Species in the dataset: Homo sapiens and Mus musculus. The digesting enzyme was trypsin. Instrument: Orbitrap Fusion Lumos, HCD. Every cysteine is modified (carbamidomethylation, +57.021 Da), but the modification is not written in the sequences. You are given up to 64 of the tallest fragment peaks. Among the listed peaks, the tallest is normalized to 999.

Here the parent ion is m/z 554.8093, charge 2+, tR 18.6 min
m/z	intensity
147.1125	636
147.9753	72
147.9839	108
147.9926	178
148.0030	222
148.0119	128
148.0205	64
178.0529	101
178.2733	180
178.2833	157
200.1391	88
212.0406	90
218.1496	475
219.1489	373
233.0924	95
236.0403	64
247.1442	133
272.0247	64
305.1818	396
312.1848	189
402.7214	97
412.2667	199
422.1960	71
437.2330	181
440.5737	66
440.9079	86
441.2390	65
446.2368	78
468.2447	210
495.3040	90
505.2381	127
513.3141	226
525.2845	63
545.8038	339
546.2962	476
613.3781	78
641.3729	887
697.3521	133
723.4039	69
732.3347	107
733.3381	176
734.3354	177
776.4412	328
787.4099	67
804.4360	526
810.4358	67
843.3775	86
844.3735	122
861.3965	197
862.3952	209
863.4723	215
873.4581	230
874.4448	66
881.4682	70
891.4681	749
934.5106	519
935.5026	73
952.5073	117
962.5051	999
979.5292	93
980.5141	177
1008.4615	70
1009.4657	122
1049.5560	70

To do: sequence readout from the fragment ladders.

The precursor appears at m/z 554.8093 with charge 2+; its neutral mass is 1107.604 Da.

y series, C-terminal residue first, counted from water plus a proton (19.018):
y1 147.1125: +128.0947 = K
y2 218.1496: +71.0371 = A
y3 305.1818: +87.0322 = S
y4 468.2447: +163.0629 = Y
y6 697.3521: +229.1074 = possibly Q + T
y7 810.4358: +113.0837 = L/I
y8 881.4682: +71.0324 = A
y9 952.5073: +71.0391 = A
Gap from the last y ion to MH+: 156.10 = R

In the b series, reading runs from the N-terminus and begins at a proton (1.007):
b 412.2667: +411.2594 = residues left unassigned
b 513.3141: +101.0474 = T
b 641.3729: +128.0588 = Q
b 804.4360: +163.0631 = Y
b 891.4681: +87.0321 = S
b 962.5051: +71.0370 = A
Last b ion to whole peptide (MH+, less water): 128.10 = K

RAALTQYSAK matches; calculated mass 1107.604 Da. The masses do not tell L from I, so that choice is not read from the ladders.

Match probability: 99%
Assigned peaks:
m/z 962.5051: b9+
m/z 641.3729: b6+
m/z 891.4681: b8+
m/z 147.1125: y1+
m/z 804.4360: b7+
m/z 934.5106: a9+
m/z 546.2962: prec-NH3++
m/z 218.1496: y2+
m/z 305.1818: y3+
m/z 545.8038: prec-H2O++
m/z 776.4412: a7+
m/z 873.4581: b8-H2O+
m/z 513.3141: b5+
m/z 863.4723: a8+
m/z 468.2447: y4+
m/z 412.2667: b4+
m/z 312.1848: b6-H2O++
m/z 437.2330: b8-H2O++
m/z 697.3521: y6+
m/z 952.5073: y9+
m/z 402.7214: b7++
m/z 495.3040: b5-H2O+
m/z 200.1391: y2-H2O+
m/z 446.2368: b8++
m/z 613.3781: a6+
m/z 881.4682: y8+
m/z 787.4099: b7-NH3+
m/z 810.4358: y7+
m/z 874.4448: b8-NH3+
m/z 441.2390: y8++